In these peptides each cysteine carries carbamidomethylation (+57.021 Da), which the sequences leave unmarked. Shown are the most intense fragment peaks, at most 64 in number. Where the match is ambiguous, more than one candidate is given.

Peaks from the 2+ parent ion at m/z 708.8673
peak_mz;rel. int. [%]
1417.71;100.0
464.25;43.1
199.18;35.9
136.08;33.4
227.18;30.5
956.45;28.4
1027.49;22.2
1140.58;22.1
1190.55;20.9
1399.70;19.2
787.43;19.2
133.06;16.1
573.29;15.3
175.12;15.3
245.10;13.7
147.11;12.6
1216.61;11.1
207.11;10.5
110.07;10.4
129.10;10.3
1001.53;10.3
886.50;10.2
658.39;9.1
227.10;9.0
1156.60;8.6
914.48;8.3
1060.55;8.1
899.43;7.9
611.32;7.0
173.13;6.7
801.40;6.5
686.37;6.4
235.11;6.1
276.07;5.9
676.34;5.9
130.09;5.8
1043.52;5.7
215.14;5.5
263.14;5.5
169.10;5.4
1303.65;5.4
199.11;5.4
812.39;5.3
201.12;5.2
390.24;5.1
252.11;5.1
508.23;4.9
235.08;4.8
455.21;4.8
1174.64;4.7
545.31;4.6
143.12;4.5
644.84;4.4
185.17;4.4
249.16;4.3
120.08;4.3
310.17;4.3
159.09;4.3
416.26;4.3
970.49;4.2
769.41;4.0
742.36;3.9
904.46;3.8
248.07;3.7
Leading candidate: LSGGTDVELELQR (0.90)
Calculated mass: 1415.7256 Da
Source protein: PspA/IM30 family protein (SRIMR7_30185, A0ABY3ZD84)
Location: 211-223
Order not fixed by the main ion series: G3-T5, L11-Q12
Identified fragments: y1 at 175.12; y3 at 416.26; y4 at 545.31; y5 at 658.39; y6 at 787.43; y7 at 886.50; y8 at 1001.53; y11 at 1216.61; y12 at 1303.65; b2 at 201.12; a2 at 173.13
Likely also present: ILYAGSSNFPGYK, charge 2, m/z 708.86; its peaks: y1 at 147.11; b2 at 227.18; y2 at 310.17; b3 at 390.24; y4 at 464.25; y5 at 611.32; y7 at 812.39; y8 at 899.43; y9 at 956.45; y10 at 1027.49; y11 at 1190.55

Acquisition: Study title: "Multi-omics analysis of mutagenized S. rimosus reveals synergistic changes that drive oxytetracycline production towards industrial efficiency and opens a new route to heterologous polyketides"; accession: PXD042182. Sample organism: Streptomyces rimosus subsp. rimosus. Recorded for this sample: material: cells. Digested with trypsin. MS instrument: Q Exactive HF. Peaks come from MaxQuant's processed lists, in which most multiply charged fragments are given as 1+.